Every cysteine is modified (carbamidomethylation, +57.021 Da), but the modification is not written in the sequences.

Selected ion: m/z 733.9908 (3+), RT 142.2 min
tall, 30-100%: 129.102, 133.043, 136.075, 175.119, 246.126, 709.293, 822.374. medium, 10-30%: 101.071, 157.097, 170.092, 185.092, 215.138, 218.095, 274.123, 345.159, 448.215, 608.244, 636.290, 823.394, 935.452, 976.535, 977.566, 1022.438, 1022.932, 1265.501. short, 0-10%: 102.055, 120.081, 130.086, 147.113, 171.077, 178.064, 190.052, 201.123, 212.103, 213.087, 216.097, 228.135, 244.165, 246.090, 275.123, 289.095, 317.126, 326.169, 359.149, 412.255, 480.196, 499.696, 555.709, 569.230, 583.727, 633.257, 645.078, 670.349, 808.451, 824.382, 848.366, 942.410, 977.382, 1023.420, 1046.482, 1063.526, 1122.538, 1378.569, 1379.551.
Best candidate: GVCYRPDECQIITCGTDR
Estimated confidence: 0.99
Other candidates: none in contention
Mods: only the fixed ones
Theoretical neutral mass: 2198.9507 Da
Precursor mass error: -0.1 ppm
Explained intensity: 69%
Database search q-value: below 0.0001
Source protein: Cilia- and flagella-associated protein 52 (TRIADDRAFT_53754, B3RQ27)
Neutral mass: 2198.951 Da
Matched peaks:
- y1+, 175.119
- y4+, 448.215
- y5+, 608.244
- y6+, 709.293
- y7+, 822.374
- y8+, 935.452
- y9+, 1063.526
- y15++, 942.410
- y16++, 1022.438
- b2+, 157.097
- b3+, 317.126
- b4+, 480.196
- b5+, 636.290
- b7+, 848.366
- b9++, 569.230
- b10+, 1265.501
- b10++, 633.257
- b11+, 1378.569
- y4-NH3++, 216.097
- y9-NH3+, 1046.482
- a2+, 129.102
- int. PD-CO, 185.092
- int. PD, 213.087
- int. IT, 215.138
- int. CQ, 289.095
- imm(Q), 101.071
- imm(E), 102.055
- imm(C(cam)), 133.043
- imm(Y), 136.075
- y16++ 13C, 1022.932

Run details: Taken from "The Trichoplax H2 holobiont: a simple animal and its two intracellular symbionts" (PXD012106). The origin of the sample is Trichoplax sp. H2. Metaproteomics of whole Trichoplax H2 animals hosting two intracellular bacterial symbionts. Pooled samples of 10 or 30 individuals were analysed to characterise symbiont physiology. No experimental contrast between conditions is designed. The digest was prepared with trypsin. Fragmentation: HCD; instrument: Q Exactive.